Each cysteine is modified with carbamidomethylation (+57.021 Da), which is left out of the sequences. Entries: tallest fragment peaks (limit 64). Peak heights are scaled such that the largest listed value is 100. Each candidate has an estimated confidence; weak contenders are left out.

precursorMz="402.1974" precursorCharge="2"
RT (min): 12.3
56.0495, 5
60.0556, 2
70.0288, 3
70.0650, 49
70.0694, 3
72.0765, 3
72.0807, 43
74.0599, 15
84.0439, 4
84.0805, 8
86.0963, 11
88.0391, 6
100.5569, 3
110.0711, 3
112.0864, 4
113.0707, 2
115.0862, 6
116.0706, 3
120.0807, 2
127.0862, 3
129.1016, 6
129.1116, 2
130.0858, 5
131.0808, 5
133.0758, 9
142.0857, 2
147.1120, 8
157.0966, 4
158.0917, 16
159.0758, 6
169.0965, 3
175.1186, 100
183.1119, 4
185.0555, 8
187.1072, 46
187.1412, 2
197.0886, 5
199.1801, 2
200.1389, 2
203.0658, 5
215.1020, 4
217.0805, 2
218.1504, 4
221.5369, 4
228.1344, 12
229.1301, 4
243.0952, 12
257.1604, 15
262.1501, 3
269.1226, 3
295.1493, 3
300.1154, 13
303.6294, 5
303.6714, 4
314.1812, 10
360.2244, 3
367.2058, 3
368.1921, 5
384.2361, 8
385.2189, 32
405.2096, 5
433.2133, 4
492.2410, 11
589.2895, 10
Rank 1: DVPSTER
Confidence in the match: leaning
Measured neutral mass: 802.380 Da
Ions assigned: 175.1186: y1 | 70.0650: immonium P | 187.1072: a2 | 72.0807: immonium V | 158.0917: y1-NH3 | 74.0599: immonium T | 492.2410: y4 | 589.2895: y5 | 88.0391: a1 | 197.0886: b2-H2O | 405.2096: y3 | 112.0864: immonium R-NH3 | 215.1020: b2 | 84.0439: immonium E-H2O | 295.1493: y5++ | 129.1116: immonium R

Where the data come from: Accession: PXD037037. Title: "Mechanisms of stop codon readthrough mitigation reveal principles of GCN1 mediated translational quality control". The study's record names Caenorhabditis elegans and Homo sapiens. The digestion used trypsin. Fragmentation was carried out by HCD, with Q Exactive HF as the instrument.